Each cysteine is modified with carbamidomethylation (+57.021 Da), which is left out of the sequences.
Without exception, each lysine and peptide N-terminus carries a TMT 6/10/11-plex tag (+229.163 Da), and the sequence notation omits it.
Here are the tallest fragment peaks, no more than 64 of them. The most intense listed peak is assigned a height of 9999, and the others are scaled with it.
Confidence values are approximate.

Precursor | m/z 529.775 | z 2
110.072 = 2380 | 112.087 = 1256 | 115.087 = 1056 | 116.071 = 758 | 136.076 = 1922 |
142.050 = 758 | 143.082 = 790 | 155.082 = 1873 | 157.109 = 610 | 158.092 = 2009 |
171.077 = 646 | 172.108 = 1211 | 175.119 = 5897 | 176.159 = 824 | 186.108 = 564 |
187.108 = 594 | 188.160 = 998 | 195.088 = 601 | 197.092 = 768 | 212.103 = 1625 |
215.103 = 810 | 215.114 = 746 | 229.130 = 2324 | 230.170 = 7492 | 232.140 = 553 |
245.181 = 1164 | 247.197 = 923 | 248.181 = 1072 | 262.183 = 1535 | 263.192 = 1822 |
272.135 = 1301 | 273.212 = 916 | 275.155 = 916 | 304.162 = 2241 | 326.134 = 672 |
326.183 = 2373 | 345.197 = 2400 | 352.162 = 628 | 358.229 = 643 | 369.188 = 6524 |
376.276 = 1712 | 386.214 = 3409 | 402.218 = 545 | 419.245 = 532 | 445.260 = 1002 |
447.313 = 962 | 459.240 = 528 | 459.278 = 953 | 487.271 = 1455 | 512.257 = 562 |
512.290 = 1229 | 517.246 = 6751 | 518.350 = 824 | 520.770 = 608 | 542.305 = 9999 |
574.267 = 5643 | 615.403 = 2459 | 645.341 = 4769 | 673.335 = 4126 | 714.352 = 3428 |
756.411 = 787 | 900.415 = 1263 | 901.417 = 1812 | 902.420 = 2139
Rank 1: DGDGVPGGR
Certainty: 99%
Other candidates: none
Mods: only the fixed ones | Chemical formula: C40[13C]4H72N13[15N]O16 | Calculated mass: 1057.5355 Da | Protein: Rho guanine nucleotide exchange factor 1 (Arhgef1, Q61210) | Position in protein: 851-859 | Organism: Mus musculus | Residues whose order the peaks leave open: P6-G7
Interpreted peaks: 112.087 is Imm-R-17, 155.082 is int PG, 157.109 is y1-18, 158.092 is y1-17, 175.119 is y1, 212.103 is int PGG, 215.114 is y2-17, 230.170 is tag ion, 232.140 is y2, 272.135 is y3-17, 345.197 is b1, 369.188 is y4-17, 386.214 is y4, 402.218 is b2, 517.246 is b3, 520.770 is parent-18^2, 542.305 is y6, 574.267 is b4, 645.341 is a5, 673.335 is b5, 714.352 is y8

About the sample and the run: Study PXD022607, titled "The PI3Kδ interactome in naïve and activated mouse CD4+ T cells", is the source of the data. The specimen is from Mus musculus. Conditions of this sample: material: CD4+ T cell blasts; extract: streptavidin affinity purification; mixed: p110δ-AviTag vs control pull-down, unstimulated vs TCR-stimulated. The peptides result from digestion with trypsin. Acquired on Q Exactive Plus with HCD.